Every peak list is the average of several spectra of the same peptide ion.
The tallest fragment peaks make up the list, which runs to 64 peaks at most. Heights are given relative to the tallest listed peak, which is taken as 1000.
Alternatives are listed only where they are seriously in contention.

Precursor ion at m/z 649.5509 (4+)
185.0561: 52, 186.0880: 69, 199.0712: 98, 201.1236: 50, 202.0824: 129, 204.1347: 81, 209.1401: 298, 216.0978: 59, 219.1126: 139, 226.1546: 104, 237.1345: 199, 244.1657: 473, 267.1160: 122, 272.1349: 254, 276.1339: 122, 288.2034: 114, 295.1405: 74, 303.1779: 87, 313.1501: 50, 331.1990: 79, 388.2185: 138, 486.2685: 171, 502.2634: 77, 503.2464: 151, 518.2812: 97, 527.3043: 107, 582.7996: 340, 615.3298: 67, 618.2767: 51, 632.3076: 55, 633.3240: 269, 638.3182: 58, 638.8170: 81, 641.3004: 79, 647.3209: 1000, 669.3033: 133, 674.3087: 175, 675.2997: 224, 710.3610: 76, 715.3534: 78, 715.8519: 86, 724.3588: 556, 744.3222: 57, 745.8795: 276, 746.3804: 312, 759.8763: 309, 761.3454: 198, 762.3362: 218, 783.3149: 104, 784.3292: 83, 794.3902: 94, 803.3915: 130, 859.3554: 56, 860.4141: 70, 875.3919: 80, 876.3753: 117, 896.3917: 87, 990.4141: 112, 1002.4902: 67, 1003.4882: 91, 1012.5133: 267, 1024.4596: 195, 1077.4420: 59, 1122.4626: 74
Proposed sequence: RDVRPPAGWEEPGASNNSGDN[+0.9840]GSPK (prob. 98%)
Mods: deamidation on N21 | Elemental formula: C107H163N35O41 | Backbone bonds with an ion: 16 of 24 | Organism: Escherichia coli
Explained peaks: 202.08 is internal SN; 216.10 is internal GAS; 226.15 is y2-H2O; 244.17 is y2; 272.13 is b2; 313.15 is internal PGAS; 331.20 is y3; 388.22 is y4; 503.25 is y5; 518.28 is b9++; 527.30 is b4; 582.80 is b10++; 618.28 is y6; 638.32 is b11-H2O++; 638.82 is b11-H2O++ isotope; 647.32 is b11++; 675.30 is y7; 715.35 is b13-H2O++; 715.85 is b13-NH3++; 724.36 is b13++; 744.32 is y8-H2O; 759.88 is b14++; 762.34 is y8; 794.39 is b15-H2O++; 803.39 is b15++; 860.41 is b16++; 876.38 is y9; 990.41 is y10; 1077.44 is y11

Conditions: Species sampled: Escherichia coli. Note that fragmentation was by HCD.